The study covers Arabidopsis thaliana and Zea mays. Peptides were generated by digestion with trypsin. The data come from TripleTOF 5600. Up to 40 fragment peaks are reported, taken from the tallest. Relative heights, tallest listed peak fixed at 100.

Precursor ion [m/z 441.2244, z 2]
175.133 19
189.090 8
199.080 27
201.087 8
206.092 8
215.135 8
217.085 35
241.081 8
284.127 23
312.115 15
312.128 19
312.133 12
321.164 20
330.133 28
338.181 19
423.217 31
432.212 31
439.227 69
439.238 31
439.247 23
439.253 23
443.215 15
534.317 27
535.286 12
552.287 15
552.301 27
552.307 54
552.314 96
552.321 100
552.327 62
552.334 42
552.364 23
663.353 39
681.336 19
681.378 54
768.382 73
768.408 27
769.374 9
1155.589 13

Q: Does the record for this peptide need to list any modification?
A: The answer is yes: acetylation on the N-terminus.

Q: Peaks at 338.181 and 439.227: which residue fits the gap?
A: They sit 101.046 apart, and that matches threonine (T) (residue mass 101.048).

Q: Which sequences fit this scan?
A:
- (ac)-ASELTYR	99%

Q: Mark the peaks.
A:
- int(SE-CO), 189.090
- b(2), 201.087
- int(LT), 215.135
- int(SE), 217.085
- b(3)-H2O, 312.115
- y(2)-NH3, 321.164
- b(3), 330.133
- y(2), 338.181
- parent-H2O 2+, 432.212
- y(3), 439.227
- b(4), 443.215
- y(4)-H2O, 534.317
- y(4)-NH3, 535.286
- y(4), 552.314
- y(5)-H2O, 663.353
- y(5), 681.336
- y(6), 768.382
- y(6) isotope, 769.374